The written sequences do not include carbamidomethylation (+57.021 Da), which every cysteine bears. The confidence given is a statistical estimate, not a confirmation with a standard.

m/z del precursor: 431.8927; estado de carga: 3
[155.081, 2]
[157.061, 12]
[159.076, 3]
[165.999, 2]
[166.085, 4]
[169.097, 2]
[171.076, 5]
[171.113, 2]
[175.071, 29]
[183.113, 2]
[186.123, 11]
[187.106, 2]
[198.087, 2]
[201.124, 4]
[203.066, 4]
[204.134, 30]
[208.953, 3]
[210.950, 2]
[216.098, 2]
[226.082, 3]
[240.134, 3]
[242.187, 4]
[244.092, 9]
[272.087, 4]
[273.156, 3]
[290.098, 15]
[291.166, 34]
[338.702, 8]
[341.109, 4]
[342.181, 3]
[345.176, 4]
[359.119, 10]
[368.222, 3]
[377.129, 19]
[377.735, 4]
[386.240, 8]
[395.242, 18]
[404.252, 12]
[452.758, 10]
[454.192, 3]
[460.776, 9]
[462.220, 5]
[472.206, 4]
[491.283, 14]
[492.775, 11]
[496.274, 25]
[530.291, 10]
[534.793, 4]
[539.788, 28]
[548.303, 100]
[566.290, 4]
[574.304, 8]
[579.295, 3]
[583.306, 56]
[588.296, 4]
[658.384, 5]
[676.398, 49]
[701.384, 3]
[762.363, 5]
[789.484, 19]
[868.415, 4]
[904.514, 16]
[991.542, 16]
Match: GASSSDLKGSLSGK (prob. 99%)
Modified residues: none
Formula: C52H92N16O22
Theoretical neutral mass: 1292.6572 Da
Bonds covered: 11 of 13
Observed mass: 1292.656 Da
Peak labels: 157.061 (internal SS-H2O); 159.076 (internal AS); 175.071 (internal SS); 183.113 (internal SL-H2O); 186.123 (y2-H2O); 187.106 (y2-NH3); 198.087 (b3-H2O); 201.124 (internal SL); 203.066 (internal SD); 204.134 (y2); 216.098 (b3); 242.187 (internal LK); 272.087 (internal SSD-H2O); 273.156 (y3-H2O); 290.098 (internal SSD); 291.166 (y3); 338.702 (y7 2+); 345.176 (internal GSLS); 377.129 (internal SSSD); 386.240 (y4-H2O); 395.242 (y8 2+); 404.252 (y4); 452.758 (y9 2+); 491.283 (y5); 496.274 (y10 2+); 530.291 (y6-H2O); 539.788 (y11 2+); 548.303 (y6); 574.304 (y12-H2O 2+); 583.306 (y12 2+); 658.384 (y7-H2O); 676.398 (y7); 789.484 (y8); 904.514 (y9); 991.542 (y10)

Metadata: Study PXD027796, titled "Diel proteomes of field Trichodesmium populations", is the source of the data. Experimental condition: organism: Trichodesmium; material: colonies of mixed morphology; setting: open ocean surface, subtropical Atlantic; extract: SDS protein extract, tryptic digest. The sample was digested using trypsin. Spectra were acquired on Q Exactive HF.